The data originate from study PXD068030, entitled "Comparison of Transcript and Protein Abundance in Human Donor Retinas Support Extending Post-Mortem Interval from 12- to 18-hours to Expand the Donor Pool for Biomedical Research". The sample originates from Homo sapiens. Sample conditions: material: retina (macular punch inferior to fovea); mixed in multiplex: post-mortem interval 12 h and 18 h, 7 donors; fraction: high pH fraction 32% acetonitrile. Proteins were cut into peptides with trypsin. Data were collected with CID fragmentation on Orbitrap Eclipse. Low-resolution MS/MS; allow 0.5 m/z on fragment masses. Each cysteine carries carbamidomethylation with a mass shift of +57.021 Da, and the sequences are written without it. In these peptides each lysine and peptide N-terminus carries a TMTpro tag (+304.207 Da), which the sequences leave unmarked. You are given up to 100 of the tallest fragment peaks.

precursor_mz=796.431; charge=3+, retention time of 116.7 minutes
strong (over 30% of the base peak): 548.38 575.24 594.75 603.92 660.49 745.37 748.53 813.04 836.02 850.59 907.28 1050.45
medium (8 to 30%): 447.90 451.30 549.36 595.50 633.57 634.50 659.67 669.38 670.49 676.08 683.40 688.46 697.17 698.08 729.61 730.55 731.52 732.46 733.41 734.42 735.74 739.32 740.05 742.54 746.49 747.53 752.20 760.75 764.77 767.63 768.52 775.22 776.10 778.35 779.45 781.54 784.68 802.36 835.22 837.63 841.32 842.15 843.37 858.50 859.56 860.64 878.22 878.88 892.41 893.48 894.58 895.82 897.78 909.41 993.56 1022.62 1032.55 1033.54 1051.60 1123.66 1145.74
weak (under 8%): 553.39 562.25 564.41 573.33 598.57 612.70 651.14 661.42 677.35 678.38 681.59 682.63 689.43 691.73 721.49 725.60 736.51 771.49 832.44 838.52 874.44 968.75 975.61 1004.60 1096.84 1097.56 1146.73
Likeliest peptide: LFSEIQTTLGTFGLN[Deamidated]GLDR 90%
Mods: deamidation on N15 | Intensity explained: 37% | Bond coverage: 8 of 18 | Measured neutral mass: 2386.271 Da | Residues whose order the peaks leave open: L1-Q6, T8-L9, N15-R19
Peak assignments:
575.24	y5
660.49	b9-H2O++
669.38	b9++
683.40	y13++
688.46	y6
689.43	y6 M+1
698.08	b10++
745.37	y7
746.49	y7 M+1
748.53	b11++
813.04	b12-H2O++
850.59	b13++
874.44	y8-H2O
892.41	y8
893.48	y8 M+1
907.28	b14++
1004.60	b6-H2O
1022.62	b6
1050.45	y10
1051.60	y10 M+1
1123.66	b7